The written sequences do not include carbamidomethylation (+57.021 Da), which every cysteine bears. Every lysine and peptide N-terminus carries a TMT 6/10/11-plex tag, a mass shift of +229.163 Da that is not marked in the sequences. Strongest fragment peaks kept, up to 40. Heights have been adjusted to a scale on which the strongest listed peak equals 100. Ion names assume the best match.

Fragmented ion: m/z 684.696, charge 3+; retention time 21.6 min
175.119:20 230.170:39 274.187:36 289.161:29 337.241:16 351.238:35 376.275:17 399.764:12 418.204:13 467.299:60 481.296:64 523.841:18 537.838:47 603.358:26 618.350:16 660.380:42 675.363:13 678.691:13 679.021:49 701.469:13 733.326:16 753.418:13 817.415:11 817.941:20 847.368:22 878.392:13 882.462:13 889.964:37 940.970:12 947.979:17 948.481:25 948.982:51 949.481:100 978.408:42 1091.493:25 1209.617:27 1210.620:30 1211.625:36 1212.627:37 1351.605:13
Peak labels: 175.119 y1 +R, 289.161 y2 +N, 418.204 y3 +E, 733.326 y5 +WE, 847.368 y6 +N, 978.408 y7 +M, 1091.493 y8 +I, 1351.605 y10 +PY, 701.469 b2 +KN, 351.238 b2++, 399.764 b3++ +P, 481.296 b4++ +Y, 537.838 b5++ +I, 603.358 b6++ +M, 660.380 b7++ +N, 753.418 b8++ +W, 817.941 b9++ +E, 882.462 b10++ +E, 678.691 p-H2O+++, 679.021 p-NH3+++, 230.170 whole tag
Top hit: KNPYIMNWEENR
Confidence: very high
Protein: 2-nitropropane dioxygenase-like protein (CTHT_0038630, G0S8M6); Position in protein: 267-278; Organism: Chaetomium thermophilum

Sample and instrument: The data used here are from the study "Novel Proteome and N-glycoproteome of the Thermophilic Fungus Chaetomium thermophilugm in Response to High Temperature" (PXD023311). Sample organism: Thermochaetoides thermophila. The sample: strain: CGMCC 3.17990; material: mycelium; medium: CCM medium; time: 3 days growth; temperature: 30, 50 and 55 °C mixed in one TMT set; fraction: 11. Proteins were digested with trypsin. Which instrument and fragmentation? Q Exactive Plus and HCD.